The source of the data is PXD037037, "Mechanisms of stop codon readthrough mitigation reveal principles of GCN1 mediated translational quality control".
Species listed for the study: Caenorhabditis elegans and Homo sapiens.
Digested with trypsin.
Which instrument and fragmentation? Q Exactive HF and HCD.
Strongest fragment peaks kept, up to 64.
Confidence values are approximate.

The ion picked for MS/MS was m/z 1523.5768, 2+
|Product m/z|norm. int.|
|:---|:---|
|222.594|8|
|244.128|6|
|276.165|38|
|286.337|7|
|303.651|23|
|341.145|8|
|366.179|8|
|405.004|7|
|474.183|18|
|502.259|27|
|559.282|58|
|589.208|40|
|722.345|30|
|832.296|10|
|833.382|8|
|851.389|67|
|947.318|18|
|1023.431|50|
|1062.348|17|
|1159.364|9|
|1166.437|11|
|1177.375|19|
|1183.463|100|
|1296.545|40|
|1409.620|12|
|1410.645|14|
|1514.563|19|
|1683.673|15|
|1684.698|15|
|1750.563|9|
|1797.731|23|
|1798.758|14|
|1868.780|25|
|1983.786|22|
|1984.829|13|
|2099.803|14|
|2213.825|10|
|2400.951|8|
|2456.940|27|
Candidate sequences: {"DKDDDGGEDDDANC(cam)NLIC(cam)GDEYGPETR selected as M+1": "85%", "none of these": "15%"}
Formula: C118H177N35O56S2 | Calculated monoisotopic mass: 3044.1520 Da | Protein's organism: Homo sapiens | Neutral mass: 3045.139 Da (M+1 peak)
Fragment matches:
| m/z | ion |
|---|---|
| 1183.463 | y10 |
| 851.389 | y7 |
| 559.282 | y5 |
| 1023.431 | y9 |
| 589.208 | b5 |
| 1296.545 | y11 |
| 276.165 | y2 |
| 722.345 | y6 |
| 2456.940 | y22 |
| 502.259 | y4 |
| 1868.780 | y16 |
| 1797.731 | y15 |
| 1983.786 | y17 |
| 1514.563 | p-17^2+ |
| 1177.375 | b11 |
| 947.318 | b9 |
| 474.183 | b4 |
| 1062.348 | b10 |
| 1409.620 | y12 |
| 1166.437 | y10-17 |
| 832.296 | b8 |
| 1159.364 | b11-18 |
| 341.145 | b3-18 |
| 833.382 | y7-18 |
| 244.128 | b2 |